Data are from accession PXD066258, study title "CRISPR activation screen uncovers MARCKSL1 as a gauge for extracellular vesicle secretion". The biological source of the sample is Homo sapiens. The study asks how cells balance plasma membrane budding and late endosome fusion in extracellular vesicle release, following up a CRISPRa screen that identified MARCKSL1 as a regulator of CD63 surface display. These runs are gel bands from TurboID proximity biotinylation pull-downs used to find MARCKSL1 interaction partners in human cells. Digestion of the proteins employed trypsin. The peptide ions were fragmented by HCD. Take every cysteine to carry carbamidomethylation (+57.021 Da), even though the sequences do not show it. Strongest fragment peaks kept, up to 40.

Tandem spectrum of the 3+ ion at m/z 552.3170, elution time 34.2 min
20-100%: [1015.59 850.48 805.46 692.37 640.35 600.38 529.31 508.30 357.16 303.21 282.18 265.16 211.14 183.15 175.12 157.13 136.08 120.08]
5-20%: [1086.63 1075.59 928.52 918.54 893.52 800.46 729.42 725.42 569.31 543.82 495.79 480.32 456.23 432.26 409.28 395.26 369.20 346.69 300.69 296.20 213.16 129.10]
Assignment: CPVVLAPLLYPEKR (0.99)
Mods: only the fixed ones
Molecular formula: C77H127N19O19S
Precursor mass error: +0.9 ppm
Share of listed intensity explained: 79%
Backbone bonds with an ion: 11 of 13
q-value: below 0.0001
Protein match: CCR4-NOT transcription complex subunit 1 (CNOT1, A5YKK6)
Order not fixed by the main ion series: C1-V3
Identified fragments: {"175.12": "y_1", "303.21": "y_2", "432.26": "y_3", "529.31": "y_4", "265.16": "y_4^2", "692.37": "y_5", "346.69": "y_5^2", "805.46": "y_6", "918.54": "y_7", "1015.59": "y_8", "508.30": "y_8^2", "1086.63": "y_9", "543.82": "y_9^2", "357.16": "b_3", "456.23": "b_4", "569.31": "b_5", "640.35": "b_6", "850.48": "b_8", "183.15": "internal PL-28", "211.14": "internal PL", "213.16": "internal VL", "282.18": "internal LAP", "296.20": "internal PVV", "395.26": "internal LAPL", "409.28": "internal PVVL", "480.32": "internal PVVLA", "136.08": "Y immonium"}